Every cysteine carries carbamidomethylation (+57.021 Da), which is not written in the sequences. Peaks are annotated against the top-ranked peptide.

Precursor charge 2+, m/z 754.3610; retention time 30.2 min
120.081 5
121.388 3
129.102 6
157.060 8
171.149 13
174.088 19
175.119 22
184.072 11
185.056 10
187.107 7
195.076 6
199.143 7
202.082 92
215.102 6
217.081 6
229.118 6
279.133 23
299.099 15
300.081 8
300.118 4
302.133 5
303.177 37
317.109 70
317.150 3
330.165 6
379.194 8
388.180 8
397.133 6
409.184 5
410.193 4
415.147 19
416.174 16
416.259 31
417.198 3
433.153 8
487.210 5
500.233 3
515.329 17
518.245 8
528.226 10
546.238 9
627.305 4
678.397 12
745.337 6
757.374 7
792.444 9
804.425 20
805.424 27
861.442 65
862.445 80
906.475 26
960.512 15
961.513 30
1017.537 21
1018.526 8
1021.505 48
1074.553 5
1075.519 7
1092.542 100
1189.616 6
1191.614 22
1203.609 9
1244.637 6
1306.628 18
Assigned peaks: y1 +R (175.119), y3 +GA (303.177), y4 +L (416.259), y5 +V (515.329), y6 +Y (678.397), y7 +N (792.444), y8 +N (906.475), y9 +D (1021.505), y10 +A (1092.542), y11 +V (1191.614), y12 +D (1306.628), b2 +NS (202.082), b3 +D (317.109), b4 +V (416.174), b5 +A (487.210), y10-H2O (1074.553), y10-NH3 (1075.519), b2-H2O (184.072), b2-NH3 (185.056), b3-H2O (299.099), b3-NH3 (300.081), a2 (174.088), a4 (388.180), internal-DV-CO (187.107), internal-DV (215.102), internal-SDV (302.133)
ID: NSDVADNNYVLGAR
Match confidence: tentative, 50%
Lower-ranked matches: NSDVADNNYVIGAR (tentative, 50%)
Neutral mass: 1506.707 Da

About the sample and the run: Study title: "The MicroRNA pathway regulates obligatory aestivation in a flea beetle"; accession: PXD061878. The specimen is from Psylliodes chrysocephalus. Sample conditions: material: whole body, adult females (pool of 4). Peptides were produced with trypsin as the protease. Spectra were acquired by HCD fragmentation; the instrument was Q Exactive.